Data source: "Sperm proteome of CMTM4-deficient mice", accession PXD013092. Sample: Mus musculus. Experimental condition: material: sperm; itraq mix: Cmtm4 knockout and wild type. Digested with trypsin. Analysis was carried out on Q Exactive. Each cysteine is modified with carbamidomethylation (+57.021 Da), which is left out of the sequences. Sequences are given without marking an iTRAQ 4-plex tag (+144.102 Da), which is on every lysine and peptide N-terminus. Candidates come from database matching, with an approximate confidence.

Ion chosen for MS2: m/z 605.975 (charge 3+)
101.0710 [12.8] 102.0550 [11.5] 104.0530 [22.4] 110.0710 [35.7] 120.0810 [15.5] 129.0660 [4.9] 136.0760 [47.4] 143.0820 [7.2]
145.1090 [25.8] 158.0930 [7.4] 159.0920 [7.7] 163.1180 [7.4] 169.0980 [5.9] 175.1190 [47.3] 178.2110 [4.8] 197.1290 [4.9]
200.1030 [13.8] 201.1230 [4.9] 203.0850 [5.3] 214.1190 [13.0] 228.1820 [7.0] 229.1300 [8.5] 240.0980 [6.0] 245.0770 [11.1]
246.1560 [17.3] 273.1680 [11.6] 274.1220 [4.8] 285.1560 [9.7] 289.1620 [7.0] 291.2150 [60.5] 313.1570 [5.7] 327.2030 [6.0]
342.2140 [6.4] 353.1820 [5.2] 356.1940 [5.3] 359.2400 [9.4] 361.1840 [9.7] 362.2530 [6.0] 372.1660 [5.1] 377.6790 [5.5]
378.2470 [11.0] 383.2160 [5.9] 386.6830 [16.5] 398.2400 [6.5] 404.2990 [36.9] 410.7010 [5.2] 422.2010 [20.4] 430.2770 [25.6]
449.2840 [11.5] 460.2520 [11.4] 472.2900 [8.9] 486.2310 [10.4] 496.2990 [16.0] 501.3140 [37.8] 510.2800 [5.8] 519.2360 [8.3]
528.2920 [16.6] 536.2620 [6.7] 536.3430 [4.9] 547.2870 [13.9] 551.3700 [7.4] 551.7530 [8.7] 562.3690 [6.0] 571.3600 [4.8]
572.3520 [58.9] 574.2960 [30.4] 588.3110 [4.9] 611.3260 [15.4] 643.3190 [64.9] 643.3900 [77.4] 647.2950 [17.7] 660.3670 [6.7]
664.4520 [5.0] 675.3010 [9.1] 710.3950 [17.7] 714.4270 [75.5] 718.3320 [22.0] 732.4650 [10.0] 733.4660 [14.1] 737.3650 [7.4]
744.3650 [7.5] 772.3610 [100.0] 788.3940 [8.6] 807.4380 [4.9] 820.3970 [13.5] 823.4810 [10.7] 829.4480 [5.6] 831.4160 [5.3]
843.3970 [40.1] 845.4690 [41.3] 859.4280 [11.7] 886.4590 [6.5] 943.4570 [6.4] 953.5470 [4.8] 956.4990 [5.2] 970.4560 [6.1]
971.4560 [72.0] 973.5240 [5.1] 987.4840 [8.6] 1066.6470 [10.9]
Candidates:
1. QGPTDEAQMAAAAALAR	near certain, 99%
Chemical formula: C72[13C]3H126N23[15N]O26S | Theoretical neutral mass: 1814.9067 Da | Matched intensity: 55% | Protein match: UBX domain-containing protein 6 (Ubxn6, Q99PL6) | Position in protein: 46-62 | Taxon: Mus musculus
Assignments: 772.3610 [b6] | 643.3900 [y7] | 714.4270 [y8] | 971.4560 [b8] | 643.3190 [b5] | 572.3520 [y6] | 175.1190 [y1] | 845.4690 [y9] | 843.3970 [b7] | 501.3140 [y5] | 145.1090 [intact tag] | 430.2770 [y4] | 104.0530 [Imm-M] | 246.1560 [y2] | 528.2920 [b4] | 200.1030 [internal AQ] | 214.1190 [internal AAA] | 101.0710 [Imm-Q] | 273.1680 [b1] | 102.0550 [Imm-E] | 245.0770 [internal DE] | 285.1560 [internal AAAA] | 359.2400 [y3] | 229.1300 [y2-NH3] | 744.3650 [a6] | 158.0930 [y1-NH3] | 143.0820 [internal AA] | 342.2140 [y3-NH3] | 943.4570 [a8] | 327.2030 [internal AAAL] | 510.2800 [b4-H2O] | 203.0850 [internal MA] | 956.4990 [y10-NH3] | 973.5240 [y10] | 274.1220 [internal MAA]